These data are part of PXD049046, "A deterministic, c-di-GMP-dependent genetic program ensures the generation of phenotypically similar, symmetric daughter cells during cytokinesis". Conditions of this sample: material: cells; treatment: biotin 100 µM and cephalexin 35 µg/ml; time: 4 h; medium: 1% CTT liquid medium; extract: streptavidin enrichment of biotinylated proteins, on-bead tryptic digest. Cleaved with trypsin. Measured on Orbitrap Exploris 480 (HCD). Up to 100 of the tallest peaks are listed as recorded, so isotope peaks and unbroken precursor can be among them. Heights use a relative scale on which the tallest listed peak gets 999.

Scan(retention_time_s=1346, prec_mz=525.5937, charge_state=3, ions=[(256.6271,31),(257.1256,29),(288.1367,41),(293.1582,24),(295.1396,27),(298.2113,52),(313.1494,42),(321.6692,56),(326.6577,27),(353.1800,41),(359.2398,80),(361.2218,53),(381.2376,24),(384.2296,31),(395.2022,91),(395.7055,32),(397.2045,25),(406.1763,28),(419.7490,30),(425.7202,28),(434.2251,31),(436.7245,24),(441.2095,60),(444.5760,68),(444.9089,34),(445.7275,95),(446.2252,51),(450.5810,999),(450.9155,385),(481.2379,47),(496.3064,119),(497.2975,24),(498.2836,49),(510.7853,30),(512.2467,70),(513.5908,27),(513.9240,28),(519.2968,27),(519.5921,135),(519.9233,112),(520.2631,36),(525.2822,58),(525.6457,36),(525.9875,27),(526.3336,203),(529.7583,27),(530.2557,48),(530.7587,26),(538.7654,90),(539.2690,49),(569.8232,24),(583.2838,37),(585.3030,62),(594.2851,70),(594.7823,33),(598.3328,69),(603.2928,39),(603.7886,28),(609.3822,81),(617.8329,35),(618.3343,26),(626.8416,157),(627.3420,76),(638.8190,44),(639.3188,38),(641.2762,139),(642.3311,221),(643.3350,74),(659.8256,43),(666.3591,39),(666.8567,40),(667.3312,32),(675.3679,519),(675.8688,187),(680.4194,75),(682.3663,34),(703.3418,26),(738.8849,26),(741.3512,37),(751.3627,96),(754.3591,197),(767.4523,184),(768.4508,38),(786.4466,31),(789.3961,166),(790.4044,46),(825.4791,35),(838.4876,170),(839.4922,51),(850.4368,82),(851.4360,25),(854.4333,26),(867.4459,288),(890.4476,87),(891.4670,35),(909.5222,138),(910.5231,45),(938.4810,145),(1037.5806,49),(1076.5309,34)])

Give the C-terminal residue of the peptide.
Arginine (R).

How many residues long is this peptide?
A total of 13 residues.

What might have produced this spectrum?
QQLEWTFGSHSVR (confidence 99%)

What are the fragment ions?
y3 361.2218
y4 498.2836
y5 585.3030
y5++ 293.1582
y6 642.3311
y6++ 321.6692
y7 789.3961
y7++ 395.2022
y8 890.4476
y8++ 445.7275
y9 1076.5309
y9++ 538.7654
y10++ 603.2928
y11++ 659.8256
b2 257.1256
y8-H2O++ 436.7245
y9-H2O++ 529.7583
y9-NH3++ 530.2557
y10-H2O++ 594.2851
b3-NH3 353.1800
b4-H2O 481.2379
b5-H2O 667.3312
precursor-H2O+++ 519.5921
y7++ 13C 395.7055
y8++ 13C 446.2252
precursor-H2O+++ 13C 519.9233
y9-NH3++ 13C 530.7587
y9++ 13C 539.2690
y10-H2O++ 13C 594.7823
y6 13C 643.3350
y7 13C 790.4044

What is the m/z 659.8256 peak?
mz=659.8256; ion=y11++; description=the last 11 residues (LEWTFGSHSVR), charge 2+

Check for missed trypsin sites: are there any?
No missed sites.